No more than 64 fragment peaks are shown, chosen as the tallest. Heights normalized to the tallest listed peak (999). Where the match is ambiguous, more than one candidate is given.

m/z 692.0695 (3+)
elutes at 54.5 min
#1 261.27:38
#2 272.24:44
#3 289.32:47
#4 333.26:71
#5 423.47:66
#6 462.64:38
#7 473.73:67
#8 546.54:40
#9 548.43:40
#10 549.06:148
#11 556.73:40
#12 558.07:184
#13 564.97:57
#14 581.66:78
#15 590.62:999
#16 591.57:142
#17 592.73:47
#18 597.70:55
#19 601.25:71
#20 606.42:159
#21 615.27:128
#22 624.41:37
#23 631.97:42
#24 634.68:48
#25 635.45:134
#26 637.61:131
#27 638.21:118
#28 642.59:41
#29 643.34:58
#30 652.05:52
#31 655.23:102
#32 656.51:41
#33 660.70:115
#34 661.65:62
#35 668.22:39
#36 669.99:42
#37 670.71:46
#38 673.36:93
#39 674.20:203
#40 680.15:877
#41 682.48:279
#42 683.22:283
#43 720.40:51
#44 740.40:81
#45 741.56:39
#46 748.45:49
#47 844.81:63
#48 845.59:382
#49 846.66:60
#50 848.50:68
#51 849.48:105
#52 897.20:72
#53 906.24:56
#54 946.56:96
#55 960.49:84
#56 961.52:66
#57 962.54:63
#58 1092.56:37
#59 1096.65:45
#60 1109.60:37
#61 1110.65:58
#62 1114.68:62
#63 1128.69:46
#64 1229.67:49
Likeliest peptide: EK(+6.02)PQALVTSPATPLPAGSGIK(+6.02), very high
Elemental formula: C80[13C]12H156N24O29; Calculated mass: 2073.1873 Da; Precursor mass error: -0.3 ppm; Bonds covered: 9 of 20; Protein: Craniofacial development protein 1 (Cfdp1, O88271); Organism: Mus musculus; Order not shown by the fragments: E1-K2, P3-L6, P10-A11, P15-K21
Annotated peaks: {"y(7)": 635.45, "y(8)": 748.45, "y(9)": 845.59, "y(10)": 946.56, "y(10)^2": 473.73, "y(12)": 1114.68, "y(12)^2": 558.07, "y(13)^2": 601.25, "y(14)^2": 652.05, "y(19)^2": 906.24, "b(6)": 673.36, "b(9)": 960.49, "b(11)": 1128.69, "b(11)^2": 564.97, "b(12)": 1229.67, "b(12)^2": 615.27, "b(14)^2": 720.40, "y(12)-H2O": 1096.65, "y(12)-H2O^2": 549.06, "b(11)-H2O": 1110.65, "b(12)-H2O^2": 606.42, "a(3)": 333.26, "y(9)+i": 846.66}

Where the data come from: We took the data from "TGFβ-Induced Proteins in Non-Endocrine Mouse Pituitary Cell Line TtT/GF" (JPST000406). Material from Mus musculus was analysed. Proteolysis was carried out with trypsin. The data come from LTQ Orbitrap. MS2 resolution: low (0.5 m/z tolerance).